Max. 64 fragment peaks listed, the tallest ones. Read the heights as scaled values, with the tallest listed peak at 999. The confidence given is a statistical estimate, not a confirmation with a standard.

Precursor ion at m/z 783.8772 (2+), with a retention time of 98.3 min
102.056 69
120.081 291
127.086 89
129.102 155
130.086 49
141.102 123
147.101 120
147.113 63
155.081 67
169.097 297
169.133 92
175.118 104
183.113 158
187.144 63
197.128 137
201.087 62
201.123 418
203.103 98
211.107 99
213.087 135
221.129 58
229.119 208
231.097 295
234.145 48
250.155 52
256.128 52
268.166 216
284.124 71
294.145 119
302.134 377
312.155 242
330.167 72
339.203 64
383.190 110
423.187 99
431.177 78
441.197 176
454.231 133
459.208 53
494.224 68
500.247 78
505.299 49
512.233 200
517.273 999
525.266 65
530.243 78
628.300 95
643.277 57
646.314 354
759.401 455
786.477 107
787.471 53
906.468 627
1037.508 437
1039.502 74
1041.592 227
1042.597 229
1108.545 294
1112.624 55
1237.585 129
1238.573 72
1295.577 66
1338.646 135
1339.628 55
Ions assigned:
175.118,y1
517.273,y5
646.314,y6
759.401,y7
906.468,y8
1037.508,y9
1108.545,y10
1237.585,y11
1338.646,y12
229.119,b2
330.167,b3
459.208,b4
530.243,b5
500.247,y5-NH3
628.300,y6-H2O
211.107,b2-H2O
312.155,b3-H2O
441.197,b4-H2O
512.233,b5-H2O
643.277,b6-H2O
102.056,a1
201.123,a2
201.087,int. EA
203.103,int. TE-CO
213.087,int. TE-H2O
231.097,int. TE
284.124,int. TEA-H2O
302.134,int. TEA
120.081,immonium F
Candidate: EVTEAMFIEPSTGR
Confidence in the match: 0.99
Runners-up: n/a
Explained intensity: 65%
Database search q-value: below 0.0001
Species: Chlamydomonas reinhardtii
Precursor neutral mass: 1565.740 Da
Residues whose order the peaks leave open: E1-V2, P10-G13

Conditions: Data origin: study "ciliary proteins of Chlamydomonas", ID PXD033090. The sample analysed here came from Chlamydomonas reinhardtii. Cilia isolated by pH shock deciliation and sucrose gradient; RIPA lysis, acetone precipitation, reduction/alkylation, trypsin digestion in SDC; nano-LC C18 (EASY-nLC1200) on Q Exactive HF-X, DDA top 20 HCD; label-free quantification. Recorded for this sample: strain: 21gr (CC-1690, mt+); genotype: wild type; material: cilia. Enzyme used for proteolysis: trypsin. Fragmentation was done with HCD.